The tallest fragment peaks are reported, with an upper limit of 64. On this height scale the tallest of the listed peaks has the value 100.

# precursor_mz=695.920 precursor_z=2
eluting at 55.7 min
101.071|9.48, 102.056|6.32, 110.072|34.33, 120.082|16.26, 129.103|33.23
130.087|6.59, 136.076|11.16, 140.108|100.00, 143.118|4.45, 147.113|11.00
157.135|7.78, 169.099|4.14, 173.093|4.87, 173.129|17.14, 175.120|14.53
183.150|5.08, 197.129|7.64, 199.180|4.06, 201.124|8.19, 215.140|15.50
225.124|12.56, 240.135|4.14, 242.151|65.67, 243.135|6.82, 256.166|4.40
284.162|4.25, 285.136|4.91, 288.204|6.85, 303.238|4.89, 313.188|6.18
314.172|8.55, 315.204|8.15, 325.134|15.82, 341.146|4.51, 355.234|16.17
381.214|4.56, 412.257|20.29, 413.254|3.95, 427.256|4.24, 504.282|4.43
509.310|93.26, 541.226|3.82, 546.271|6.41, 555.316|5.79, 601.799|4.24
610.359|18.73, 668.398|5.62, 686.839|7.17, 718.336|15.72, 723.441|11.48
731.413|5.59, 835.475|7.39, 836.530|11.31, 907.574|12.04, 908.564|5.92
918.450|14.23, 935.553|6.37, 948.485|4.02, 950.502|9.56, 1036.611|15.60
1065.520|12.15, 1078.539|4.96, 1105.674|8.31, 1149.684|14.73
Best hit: GK(prop)LEAIITPPPAK - 90%
Modified residues: propionylation on K2
Formula: C65H111N15O18
Intensity explained: 51%
Organism: Homo sapiens
Matched peaks:
  509.310 y5
  242.151 b2
  129.103 y1-H2O
  412.257 y4
  610.359 y6
  355.234 b3
  1036.611 y10
  215.140 int. IT
  1149.684 y11
  225.124 b2-NH3
  907.574 y9
  723.441 y7
  836.530 y8
  147.113 y1
  314.172 int. LEA
  201.124 y2-NH3
  315.204 y3
  197.129 int. IT-H2O
  243.135 int. LE
  130.087 y1-NH3
  102.056 Imm-E
  555.316 b5
  668.398 b6
  427.256 int. K(prop)LE
  169.099 int. PA

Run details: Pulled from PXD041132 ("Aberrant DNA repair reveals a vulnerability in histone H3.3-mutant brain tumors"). organism=Homo sapiens. Sample details: strain: U2OS; material: cells (histone gel bands from total extract). Digested with trypsin. Acquisition: HCD on Q Exactive HF.